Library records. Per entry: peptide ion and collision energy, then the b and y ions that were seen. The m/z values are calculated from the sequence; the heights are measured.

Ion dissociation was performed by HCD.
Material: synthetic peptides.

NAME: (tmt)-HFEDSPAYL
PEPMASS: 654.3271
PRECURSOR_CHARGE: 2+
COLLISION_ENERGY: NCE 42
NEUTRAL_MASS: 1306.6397
(132.102 m/z, 110) (y1)
(295.165 m/z, 250) (y2)
(367.229 m/z, 980) (b1)
(379.687 m/z, 560) (b4++)
(423.203 m/z, 400) (b5++)
(471.730 m/z, 160) (b6++)
(514.298 m/z, 410) (b2)
(643.340 m/z, 350) (b3)
(758.367 m/z, 1000) (b4)
(845.399 m/z, 780) (b5)
(942.452 m/z, 130) (b6)
(1013.489 m/z, 160) (b7)
END

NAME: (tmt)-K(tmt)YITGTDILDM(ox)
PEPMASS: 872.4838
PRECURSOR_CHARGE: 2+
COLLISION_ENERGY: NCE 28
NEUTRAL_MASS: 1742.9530
(166.053 m/z, 130) (y1)
(281.080 m/z, 210) (y2)
(394.164 m/z, 130) (y3)
(507.248 m/z, 20) (y4)
(511.326 m/z, 20) (b5++)
(561.850 m/z, 30) (b6++)
(587.428 m/z, 40) (b1)
(619.363 m/z, 750) (b7++)
(675.905 m/z, 580) (b8++)
(732.447 m/z, 490) (b9++)
(750.491 m/z, 30) (b2)
(789.961 m/z, 1000) (b10++)
(881.392 m/z, 20) (y8)
(964.623 m/z, 30) (b4)
(1122.692 m/z, 20) (b6)
(1237.719 m/z, 80) (b7)
(1350.803 m/z, 80) (b8)
(1463.887 m/z, 50) (b9)
(1578.914 m/z, 20) (b10)
END

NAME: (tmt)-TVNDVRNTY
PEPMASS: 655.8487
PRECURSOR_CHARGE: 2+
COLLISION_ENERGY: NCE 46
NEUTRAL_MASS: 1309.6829
(182.081 m/z, 90) (y1)
(283.129 m/z, 60) (y2)
(331.218 m/z, 410) (b1)
(430.286 m/z, 250) (b2)
(457.766 m/z, 30) (b6++)
(544.329 m/z, 270) (b3)
(553.273 m/z, 70) (y4)
(652.341 m/z, 540) (y5)
(659.356 m/z, 1000) (b4)
(758.425 m/z, 80) (b5)
(767.368 m/z, 20) (y6)
(881.411 m/z, 20) (y7)
(980.480 m/z, 20) (y8)
END

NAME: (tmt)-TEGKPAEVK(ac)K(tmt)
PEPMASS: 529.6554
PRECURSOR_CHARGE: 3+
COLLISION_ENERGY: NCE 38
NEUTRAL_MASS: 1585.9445
(273.694 m/z, 250) (y2++)
(323.192 m/z, 110) (b4++)
(323.228 m/z, 120) (y3++)
(371.718 m/z, 30) (b5++)
(376.276 m/z, 1000) (y1)
(407.237 m/z, 60) (b6++)
(471.795 m/z, 200) (y6++)
(521.293 m/z, 20) (b8++)
(546.381 m/z, 730) (y2)
(645.377 m/z, 250) (b4)
(645.450 m/z, 160) (y3)
(774.492 m/z, 180) (y4)
(813.467 m/z, 30) (b6)
(845.529 m/z, 90) (y5)
(942.582 m/z, 140) (y6)
END

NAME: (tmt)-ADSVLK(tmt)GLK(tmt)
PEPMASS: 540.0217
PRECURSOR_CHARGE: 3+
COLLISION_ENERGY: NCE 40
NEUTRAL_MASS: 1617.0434
(301.207 m/z, 300) (b1)
(376.276 m/z, 690) (y1)
(416.234 m/z, 1000) (b2)
(452.323 m/z, 210) (y4++)
(489.360 m/z, 190) (y2)
(503.266 m/z, 400) (b3)
(508.865 m/z, 260) (y5++)
(536.842 m/z, 260) (b6++)
(546.381 m/z, 940) (y3)
(558.399 m/z, 120) (y6++)
(565.353 m/z, 230) (b7++)
(601.915 m/z, 820) (y7++)
(602.335 m/z, 430) (b4)
(621.895 m/z, 200) (b8++)
(659.429 m/z, 290) (y8++)
(715.419 m/z, 430) (b5)
(903.639 m/z, 150) (y4)
(1016.723 m/z, 90) (y5)
(1072.677 m/z, 30) (b6)
(1115.792 m/z, 20) (y6)
(1129.698 m/z, 30) (b7)
(1242.782 m/z, 30) (b8)
END

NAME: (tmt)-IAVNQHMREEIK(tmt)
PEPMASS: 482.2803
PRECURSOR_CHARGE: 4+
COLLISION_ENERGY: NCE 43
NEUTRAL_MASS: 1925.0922
(343.254 m/z, 610) (b1)
(376.276 m/z, 410) (y1)
(391.220 m/z, 30) (y7+++)
(414.291 m/z, 1000) (b2)
(446.764 m/z, 20) (b6++)
(452.277 m/z, 60) (y5++)
(489.360 m/z, 120) (y2)
(513.360 m/z, 260) (b3)
(517.797 m/z, 230) (y6++)
(586.326 m/z, 110) (y7++)
(618.402 m/z, 50) (y3)
(627.403 m/z, 110) (b4)
(650.356 m/z, 20) (y8++)
(707.377 m/z, 20) (y9++)
(747.445 m/z, 50) (y4)
(755.461 m/z, 30) (b5)
END

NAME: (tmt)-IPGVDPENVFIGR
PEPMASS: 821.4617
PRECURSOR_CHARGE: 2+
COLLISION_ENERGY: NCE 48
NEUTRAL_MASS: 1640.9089
(175.119 m/z, 710) (y1)
(232.140 m/z, 330) (y2)
(343.254 m/z, 1000) (b1)
(345.224 m/z, 200) (y3)
(492.293 m/z, 180) (y4)
(497.328 m/z, 110) (b3)
(591.361 m/z, 80) (y5)
(596.397 m/z, 70) (b4)
(705.404 m/z, 180) (y6)
(711.424 m/z, 250) (b5)
(834.447 m/z, 20) (y7)
(931.500 m/z, 690) (y8)
(937.519 m/z, 30) (b7)
(1051.562 m/z, 20) (b8)
(1299.669 m/z, 10) (y12)
END

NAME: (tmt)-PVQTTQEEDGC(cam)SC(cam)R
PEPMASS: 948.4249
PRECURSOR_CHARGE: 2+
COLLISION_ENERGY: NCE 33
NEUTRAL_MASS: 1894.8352
(175.119 m/z, 120) (y1)
(335.150 m/z, 30) (y2)
(422.182 m/z, 30) (y3)
(426.291 m/z, 270) (b2)
(554.350 m/z, 250) (b3)
(582.212 m/z, 20) (y4)
(639.234 m/z, 1000) (y5)
(655.398 m/z, 120) (b4)
(754.261 m/z, 120) (y6)
(756.445 m/z, 100) (b5)
(883.303 m/z, 90) (y7)
(884.504 m/z, 90) (b6)
(1012.346 m/z, 50) (y8)
(1013.547 m/z, 120) (b7)
(1140.404 m/z, 50) (y9)
(1142.589 m/z, 80) (b8)
(1241.452 m/z, 70) (y10)
(1257.616 m/z, 350) (b9)
(1314.637 m/z, 30) (b10)
(1342.500 m/z, 100) (y11)
(1470.558 m/z, 80) (y12)
(1474.668 m/z, 30) (b11)
(1569.627 m/z, 20) (y13)
(1721.731 m/z, 20) (b13)
END